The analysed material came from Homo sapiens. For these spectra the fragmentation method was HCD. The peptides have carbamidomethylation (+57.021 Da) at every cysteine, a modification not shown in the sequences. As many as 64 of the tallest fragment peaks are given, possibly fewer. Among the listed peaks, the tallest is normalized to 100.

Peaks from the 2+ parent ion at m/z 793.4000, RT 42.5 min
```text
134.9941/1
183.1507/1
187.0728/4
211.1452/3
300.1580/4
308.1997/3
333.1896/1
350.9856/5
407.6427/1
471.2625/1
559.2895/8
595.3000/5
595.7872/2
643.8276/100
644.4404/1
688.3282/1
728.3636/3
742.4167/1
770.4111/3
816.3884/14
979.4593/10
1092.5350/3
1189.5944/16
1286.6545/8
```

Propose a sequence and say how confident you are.
GELPPLYGAEPEASR [99%]

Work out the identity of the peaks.
643.8276 = y_12^2 | 1189.5944 = y_11 | 816.3884 = y_8 | 979.4593 = y_9 | 1286.6545 = y_12 | 559.2895 = y_5 | 595.3000 = y_11^2 | 300.1580 = b_3 | 187.0728 = b_2 | 1092.5350 = y_10 | 308.1997 = internal LPP | 211.1452 = internal LP | 770.4111 = b_7 | 688.3282 = y_6 | 471.2625 = internal PPLY | 183.1507 = internal LP-CO | 742.4167 = a_7 | 333.1896 = y_3

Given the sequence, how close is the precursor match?
That is an error of +4.4 ppm, since the calculated m/z is 793.3965.

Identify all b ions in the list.
b2, b3 and b7.

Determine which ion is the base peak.
The signal at m/z 643.8276 corresponds to y_12^2, namely the last 12 residues (PPLYGAEPEASR), charge 2+.